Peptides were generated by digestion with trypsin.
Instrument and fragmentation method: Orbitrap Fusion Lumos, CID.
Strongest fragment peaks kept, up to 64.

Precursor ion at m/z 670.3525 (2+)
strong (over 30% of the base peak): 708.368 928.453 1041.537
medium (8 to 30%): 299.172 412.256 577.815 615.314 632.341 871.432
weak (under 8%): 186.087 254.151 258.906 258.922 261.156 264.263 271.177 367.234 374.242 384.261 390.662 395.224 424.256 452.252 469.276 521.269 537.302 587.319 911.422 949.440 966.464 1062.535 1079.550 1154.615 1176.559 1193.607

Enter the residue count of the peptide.
Peptide length = 12 residues.

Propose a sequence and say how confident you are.
ANIIGYGNYINK
Posterior probability: 99%

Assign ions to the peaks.
928.45  y8
708.37  y6
1041.54  y9
871.43  y7
299.17  b3
577.82  y10^2
412.26  b4
632.34  b6
615.31  b6-NH3
1079.55  b10
1154.62  y10
537.30  y4
384.26  a4
469.28  b5
261.16  y2
521.27  y9^2
452.25  b5-NH3
1062.54  b10-NH3
374.24  y3
966.46  b9
271.18  a3
186.09  b2
949.44  b9-NH3
911.42  y8-NH3
1176.56  b11-NH3

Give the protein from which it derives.
Serine-repeat antigen protein 6 (SERA6, Q9TY96), residues 812 to 823.

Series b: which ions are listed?
b2, b3, b4, b5, b6, b9 and b10.

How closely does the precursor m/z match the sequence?
m/z calculated: 670.3539. Resulting error: -2.1 ppm.

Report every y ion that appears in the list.
y2, y3, y4, y6, y7, y8, y9 and y10.